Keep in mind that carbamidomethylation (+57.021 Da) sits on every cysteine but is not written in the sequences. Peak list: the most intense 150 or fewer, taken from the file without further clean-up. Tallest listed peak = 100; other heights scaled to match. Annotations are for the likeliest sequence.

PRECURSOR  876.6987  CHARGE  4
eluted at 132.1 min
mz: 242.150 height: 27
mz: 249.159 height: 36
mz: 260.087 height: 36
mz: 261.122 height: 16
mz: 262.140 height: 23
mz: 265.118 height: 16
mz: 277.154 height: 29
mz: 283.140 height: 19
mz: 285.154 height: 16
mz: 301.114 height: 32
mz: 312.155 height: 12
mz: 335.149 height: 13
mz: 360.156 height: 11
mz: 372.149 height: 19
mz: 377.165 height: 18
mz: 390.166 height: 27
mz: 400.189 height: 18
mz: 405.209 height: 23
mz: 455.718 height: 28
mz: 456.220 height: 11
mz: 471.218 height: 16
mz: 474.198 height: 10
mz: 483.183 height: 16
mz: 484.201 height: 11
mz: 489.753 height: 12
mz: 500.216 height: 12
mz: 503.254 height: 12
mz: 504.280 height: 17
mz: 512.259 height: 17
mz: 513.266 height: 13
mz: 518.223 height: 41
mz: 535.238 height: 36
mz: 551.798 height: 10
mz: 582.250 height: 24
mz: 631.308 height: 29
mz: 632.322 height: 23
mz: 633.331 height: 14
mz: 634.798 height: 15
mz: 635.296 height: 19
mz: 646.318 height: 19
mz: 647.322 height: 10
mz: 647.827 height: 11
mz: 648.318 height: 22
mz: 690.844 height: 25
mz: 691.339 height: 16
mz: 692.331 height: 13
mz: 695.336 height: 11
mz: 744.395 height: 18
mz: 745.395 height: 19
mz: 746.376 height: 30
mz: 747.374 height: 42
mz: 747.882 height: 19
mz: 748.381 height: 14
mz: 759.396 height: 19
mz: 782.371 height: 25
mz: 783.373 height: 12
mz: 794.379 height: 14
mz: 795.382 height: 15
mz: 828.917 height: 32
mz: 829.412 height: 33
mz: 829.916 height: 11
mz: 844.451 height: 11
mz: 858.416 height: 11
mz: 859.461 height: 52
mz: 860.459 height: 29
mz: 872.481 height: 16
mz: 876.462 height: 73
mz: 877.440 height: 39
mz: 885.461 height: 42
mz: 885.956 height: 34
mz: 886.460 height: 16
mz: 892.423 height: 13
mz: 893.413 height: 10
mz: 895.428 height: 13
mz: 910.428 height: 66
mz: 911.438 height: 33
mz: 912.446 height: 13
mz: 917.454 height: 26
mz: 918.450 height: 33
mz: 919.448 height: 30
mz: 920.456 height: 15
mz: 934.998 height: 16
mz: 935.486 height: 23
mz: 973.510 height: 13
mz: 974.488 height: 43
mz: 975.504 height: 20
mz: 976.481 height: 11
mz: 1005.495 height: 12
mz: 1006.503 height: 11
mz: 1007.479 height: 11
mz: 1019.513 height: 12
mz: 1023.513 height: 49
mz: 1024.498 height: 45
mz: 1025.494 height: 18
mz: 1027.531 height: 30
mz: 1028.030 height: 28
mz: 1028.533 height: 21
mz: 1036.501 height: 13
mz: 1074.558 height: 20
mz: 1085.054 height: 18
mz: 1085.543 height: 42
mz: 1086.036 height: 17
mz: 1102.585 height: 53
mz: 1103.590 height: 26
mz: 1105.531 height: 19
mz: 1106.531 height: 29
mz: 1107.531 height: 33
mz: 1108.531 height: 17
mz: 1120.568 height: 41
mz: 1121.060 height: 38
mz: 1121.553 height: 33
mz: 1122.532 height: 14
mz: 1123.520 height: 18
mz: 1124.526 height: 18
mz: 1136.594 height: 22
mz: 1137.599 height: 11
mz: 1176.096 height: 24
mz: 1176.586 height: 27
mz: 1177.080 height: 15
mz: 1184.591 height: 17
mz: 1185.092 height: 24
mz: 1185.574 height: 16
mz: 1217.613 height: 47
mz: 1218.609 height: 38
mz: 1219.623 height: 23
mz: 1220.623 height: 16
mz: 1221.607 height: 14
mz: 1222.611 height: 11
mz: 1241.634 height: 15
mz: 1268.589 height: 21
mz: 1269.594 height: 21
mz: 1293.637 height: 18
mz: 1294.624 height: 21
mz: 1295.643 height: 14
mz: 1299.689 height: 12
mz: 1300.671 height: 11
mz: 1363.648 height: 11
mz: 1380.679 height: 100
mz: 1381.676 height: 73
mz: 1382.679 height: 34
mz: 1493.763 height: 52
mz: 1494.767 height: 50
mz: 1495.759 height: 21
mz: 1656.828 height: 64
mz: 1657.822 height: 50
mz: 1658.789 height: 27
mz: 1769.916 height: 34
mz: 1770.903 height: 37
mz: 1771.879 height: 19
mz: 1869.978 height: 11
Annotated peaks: 405.21 is y3; 504.28 is y4; 746.38 is y6; 859.46 is y7; 974.49 is y8; 1102.59 is y9; 551.80 is y9++; 1217.61 is y10; 1380.68 is y11; 690.84 is y11++; 1493.76 is y12; 747.37 is y12++; 1656.83 is y13; 828.92 is y13++; 1769.92 is y14; 885.46 is y14++; 935.00 is y15++; 1027.53 is y17++; 1085.05 is y18++; 1120.57 is y19++; 1184.59 is y20++; 1005.50 is y25+++; 265.12 is b2; 782.37 is b6; 910.43 is b7; 455.72 is b7++; 1023.51 is b8; 512.26 is b8++; 1136.59 is b9; 1085.54 is y9-NH3; 1363.65 is y11-NH3; 1176.10 is y20-NH3++; 892.42 is b7-H2O; 893.41 is b7-NH3; 503.25 is b8-H2O++; 242.15 is int(QL); 249.16 is int(LY-CO); 261.12 is int(PY); 277.15 is int(LY); 285.15 is int(GQV); 301.11 is int(DGQ); 372.15 is int(QADG); 390.17 is int(PYE); 471.22 is int(DLNQ); 518.22 is int(PYEQ); 631.31 is int(PYEQL); 744.40 is int(PYEQLL); 456.22 is b7++ 13C; 691.34 is y11++ 13C; 747.88 is y12++ 13C; 748.38 is y12++ 13C2; 783.37 is b6 13C; 829.41 is y13++ 13C; 829.92 is y13++ 13C2; 860.46 is y7 13C; 885.96 is y14++ 13C; 886.46 is y14++ 13C2; 911.44 is b7 13C; 912.45 is b7 13C2; 1028.03 is y17++ 13C; 1028.53 is y17++ 13C2; 1103.59 is y9 13C; 1121.06 is y19++ 13C; 1121.55 is y19++ 13C2; 1137.60 is b9 13C; 1185.09 is y20++ 13C; 1218.61 is y10 13C; 1381.68 is y11 13C; 1382.68 is y11 13C2; 1494.77 is y12 13C; 1495.76 is y12 13C2; 1657.82 is y13 13C
Possible peptides:
  YTKPYEQLLQADGQVLYIYDKDLNQVTER - high, 99%
Modifications: none
Chemical formula: C158H243N39O51
Share of listed intensity explained: 59%
Bonds covered: 21 of 28
Protein match: Outer-membrane lipoprotein carrier protein (lolA, Q1LQK4)
Taxon: Cupriavidus metallidurans
Neutral mass: 3502.766 Da

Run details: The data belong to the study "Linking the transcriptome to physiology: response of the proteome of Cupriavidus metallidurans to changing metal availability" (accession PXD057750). The sample was prepared from Cupriavidus metallidurans CH34. Sample details: medium: Tris-buffered mineral salt medium with sodium gluconate. The digest was prepared with trypsin. The instrument in this experiment was Orbitrap Exploris 480; ions were fragmented by HCD.